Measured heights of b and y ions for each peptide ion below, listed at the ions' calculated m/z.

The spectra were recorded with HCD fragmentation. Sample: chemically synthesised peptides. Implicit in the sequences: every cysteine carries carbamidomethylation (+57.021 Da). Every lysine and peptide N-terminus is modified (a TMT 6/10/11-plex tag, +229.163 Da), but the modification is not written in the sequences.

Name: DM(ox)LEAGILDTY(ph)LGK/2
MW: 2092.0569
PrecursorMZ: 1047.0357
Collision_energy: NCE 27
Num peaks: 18
345.20 49 b1
376.28 45 y1
433.30 30 y2
492.23 11 b2
546.38 19 y3
605.32 16 b3
734.36 49 b4
805.40 37 b5
890.46 100 y5
975.50 65 b7
1088.59 29 b8
1118.57 57 y7
1203.61 56 b9
1288.68 30 y9
1359.71 31 y10
1488.75 10 y11
1601.84 10 y12
1717.80 12 b13

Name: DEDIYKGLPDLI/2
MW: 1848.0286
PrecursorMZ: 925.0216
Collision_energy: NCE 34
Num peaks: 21
245.19 2 y2
345.20 9 b1
457.27 10 y4
474.24 6 b2
589.27 30 b3
611.84 17 b6(2+)
640.35 35 b7(2+)
696.89 64 b8(2+)
702.35 8 b4
745.42 3 b9(2+)
802.93 100 b10(2+)
859.47 16 b11(2+)
865.41 6 b5
984.63 3 y7
1147.69 4 y8
1222.67 2 b6
1260.78 5 y9
1279.69 5 b7
1375.80 1 y10
1392.78 6 b8
1504.85 1 y11

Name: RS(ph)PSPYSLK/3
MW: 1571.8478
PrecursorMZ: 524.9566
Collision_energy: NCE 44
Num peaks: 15
193.64 50 b1(2+)
277.14 61 b2(2+)
325.66 1 b3(2+)
369.18 5 b4(2+)
370.23 2 y4(2+)
376.28 100 y1
386.27 17 b1
418.76 5 y5(2+)
489.36 47 y2
499.24 2 b6(2+)
576.39 96 y3
739.46 32 y4
836.51 36 y5
923.54 3 y6
1020.59 5 y7